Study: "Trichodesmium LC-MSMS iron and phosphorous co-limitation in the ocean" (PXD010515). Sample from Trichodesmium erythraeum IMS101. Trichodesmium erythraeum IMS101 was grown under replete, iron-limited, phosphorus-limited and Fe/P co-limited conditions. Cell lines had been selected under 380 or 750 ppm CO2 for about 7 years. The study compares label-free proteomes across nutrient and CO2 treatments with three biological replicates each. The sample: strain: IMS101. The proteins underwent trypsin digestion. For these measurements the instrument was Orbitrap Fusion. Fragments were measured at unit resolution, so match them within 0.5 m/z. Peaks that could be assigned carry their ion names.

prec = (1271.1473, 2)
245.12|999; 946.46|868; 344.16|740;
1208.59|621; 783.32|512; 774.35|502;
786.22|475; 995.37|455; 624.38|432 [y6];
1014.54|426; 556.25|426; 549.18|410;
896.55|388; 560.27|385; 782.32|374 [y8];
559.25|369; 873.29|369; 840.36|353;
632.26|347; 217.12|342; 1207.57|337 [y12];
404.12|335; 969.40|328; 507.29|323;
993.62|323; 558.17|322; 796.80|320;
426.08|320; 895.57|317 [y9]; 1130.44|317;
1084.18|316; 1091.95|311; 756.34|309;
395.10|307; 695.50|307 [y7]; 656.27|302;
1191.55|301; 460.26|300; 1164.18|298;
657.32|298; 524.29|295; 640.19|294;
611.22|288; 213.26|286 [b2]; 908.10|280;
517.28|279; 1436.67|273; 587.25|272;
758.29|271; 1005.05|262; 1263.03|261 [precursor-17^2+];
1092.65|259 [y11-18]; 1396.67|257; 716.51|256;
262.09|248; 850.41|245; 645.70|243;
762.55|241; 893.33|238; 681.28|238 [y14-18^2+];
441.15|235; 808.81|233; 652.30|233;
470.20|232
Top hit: LVEPFVSGVYAGDPSQLSATAAFSK
Conf.: very likely
Mods: none
Elemental formula: C116H177N27O37
Mass error: +0.1 ppm
Backbone bonds with an ion: 6 of 24
From protein: Coproporphyrinogen III oxidase (Tery_2218, Q112X7)
Protein positions: 165-189
Protein's organism: Trichodesmium erythraeum
Precursor neutral mass: 2540.280 Da